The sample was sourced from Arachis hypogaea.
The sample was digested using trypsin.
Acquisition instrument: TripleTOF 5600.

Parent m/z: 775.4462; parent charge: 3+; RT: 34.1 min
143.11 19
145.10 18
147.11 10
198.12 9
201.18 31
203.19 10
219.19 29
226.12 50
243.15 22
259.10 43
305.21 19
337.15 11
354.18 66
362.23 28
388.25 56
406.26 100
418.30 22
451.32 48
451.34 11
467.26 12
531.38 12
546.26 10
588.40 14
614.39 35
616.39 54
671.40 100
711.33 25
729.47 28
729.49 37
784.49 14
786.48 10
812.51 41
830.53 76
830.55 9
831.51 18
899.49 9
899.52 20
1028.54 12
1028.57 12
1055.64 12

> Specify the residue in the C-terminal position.
Lysine, symbol K.

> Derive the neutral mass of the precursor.
2323.317 Da, obtained as 3 × (m/z − 1.00728).

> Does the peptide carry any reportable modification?
Yes, this peptide carries an iTRAQ 8-plex tag on the N-terminus and an iTRAQ 8-plex tag on K15.

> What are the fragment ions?
671.40 y3, 406.26 b1, 830.53 b5, 354.18 int. PQQ, 616.39 b3, 226.12 int. PQ, 451.32 y1, 812.51 b5-H2O, 729.49 b4, 614.39 y2, 711.33 int. PQQLED, 899.52 y5, 305.21 tag ion, 784.49 y4, 588.40 a3, 467.26 int. PQQL, 1055.64 b7, 1028.57 y6, 198.12 int. PQ-CO

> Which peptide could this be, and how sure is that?
[iTRAQ8plex]-TPILTPQQLEDIGYK[iTRAQ8plex] 0.99